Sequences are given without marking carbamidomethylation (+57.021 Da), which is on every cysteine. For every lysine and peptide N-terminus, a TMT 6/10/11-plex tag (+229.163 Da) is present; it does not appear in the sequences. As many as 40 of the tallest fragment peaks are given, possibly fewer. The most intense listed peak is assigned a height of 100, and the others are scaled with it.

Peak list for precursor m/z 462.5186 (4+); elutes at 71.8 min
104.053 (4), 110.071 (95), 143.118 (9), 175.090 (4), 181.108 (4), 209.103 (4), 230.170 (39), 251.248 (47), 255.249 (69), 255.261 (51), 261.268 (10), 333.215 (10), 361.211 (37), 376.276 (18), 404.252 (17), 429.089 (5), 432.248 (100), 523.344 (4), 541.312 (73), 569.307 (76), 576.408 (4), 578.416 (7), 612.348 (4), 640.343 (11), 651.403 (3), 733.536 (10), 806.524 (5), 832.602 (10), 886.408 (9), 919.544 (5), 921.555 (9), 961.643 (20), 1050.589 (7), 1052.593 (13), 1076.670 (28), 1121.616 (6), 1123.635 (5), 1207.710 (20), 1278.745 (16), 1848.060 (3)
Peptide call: MAHAMDEVKK 99%
Elemental formula: C72[13C]12H142N17[15N]3O21S2; Monoisotopic mass: 1846.0413 Da; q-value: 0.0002; Protein match: KH domain-containing, RNA-binding, signal transduction-associated protein 1 (A0A3Q2FUE2); Protein positions: 148-157; Order not shown by the fragments: none
Fragment annotation:
104.053	imm(M)
110.071	imm(H)
181.108	internal AH-CO
209.103	internal AH
230.170	cleaved tag
333.215	a_1
361.211	b_1
376.276	y_1
404.252	a_2
432.248	b_2
541.312	a_3
569.307	b_3
612.348	a_4
640.343	b_4
733.536	y_2
832.602	y_3
886.408	b_6
961.643	y_4
1076.670	y_5
1207.710	y_6
1278.745	y_7

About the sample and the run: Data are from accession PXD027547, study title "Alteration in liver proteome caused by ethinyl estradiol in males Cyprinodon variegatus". Sample: Cyprinodon variegatus. Experimental condition: run type: fraction series; material: liver; sex: male; TMT mix: 5 ethinyl estradiol 100 ng/L pools and 5 solvent control (DMSO) pools; time: 7 days exposure. Enzyme: trypsin. What were the spectra measured on? LTQ Orbitrap Elite.